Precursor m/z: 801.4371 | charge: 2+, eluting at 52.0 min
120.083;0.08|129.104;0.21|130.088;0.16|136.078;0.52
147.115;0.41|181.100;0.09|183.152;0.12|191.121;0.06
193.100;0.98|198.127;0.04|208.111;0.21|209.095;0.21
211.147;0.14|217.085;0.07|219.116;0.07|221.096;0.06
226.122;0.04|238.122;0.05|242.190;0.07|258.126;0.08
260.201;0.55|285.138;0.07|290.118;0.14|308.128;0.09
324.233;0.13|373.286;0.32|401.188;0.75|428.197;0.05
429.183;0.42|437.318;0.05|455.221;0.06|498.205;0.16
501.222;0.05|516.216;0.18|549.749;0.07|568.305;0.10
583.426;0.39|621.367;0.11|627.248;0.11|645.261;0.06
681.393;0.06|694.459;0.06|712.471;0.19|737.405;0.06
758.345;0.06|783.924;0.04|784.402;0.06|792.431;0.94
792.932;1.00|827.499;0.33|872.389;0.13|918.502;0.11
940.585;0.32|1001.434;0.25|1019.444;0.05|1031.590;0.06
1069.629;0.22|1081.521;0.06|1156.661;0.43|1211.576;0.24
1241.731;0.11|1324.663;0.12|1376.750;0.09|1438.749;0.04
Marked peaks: 129.104 = y1-18; 130.088 = y1-17; 136.078 = immonium Y; 147.115 = y1; 183.152 = int(PI-28); 193.100 = int(GY-28); 198.127 = a2; 208.111 = b2-18; 209.095 = b2-17; 211.147 = int(PI); 217.085 = int(SE); 221.096 = int(GY); 226.122 = b2; 242.190 = y2-18; 260.201 = y2; 290.118 = int(GYS-18); 308.128 = int(GYS); 324.233 = int(PII); 373.286 = y3; 428.197 = b4-18; 429.183 = b4-17; 437.318 = int(PIIL); 455.221 = int(IDEP); 516.216 = b5-17; 583.426 = y5; 645.261 = b6-17; 694.459 = y6-18; 712.471 = y6; 737.405 = y13^2; 758.345 = b7-17; 792.431 = p-18^2; 792.932 = p-18^2 13C; 827.499 = y7; 872.389 = b8-18; 940.585 = y8; 1001.434 = b9-18; 1019.444 = b9; 1069.629 = y9; 1156.661 = y10; 1211.576 = b11-18; 1324.663 = b12-18; 1376.750 = y12
Proposed sequence: QPGYSEIDEPIILK
Estimated confidence: 0.99
Mods: none
Chemical formula: C73H116N16O24
Monoisotopic mass: 1600.8348 Da
Mass error: +15.5 ppm
Matched intensity: 81%
Bonds covered: 11 of 13

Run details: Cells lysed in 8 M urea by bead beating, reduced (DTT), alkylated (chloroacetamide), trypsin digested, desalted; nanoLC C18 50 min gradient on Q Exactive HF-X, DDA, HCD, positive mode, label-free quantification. Recorded for this sample: material: bacterial cells; medium: meat simulation medium; time: exponential growth phase. enzyme=trypsin. Fragmentation by HCD; spectra measured on Q Exactive HF-X.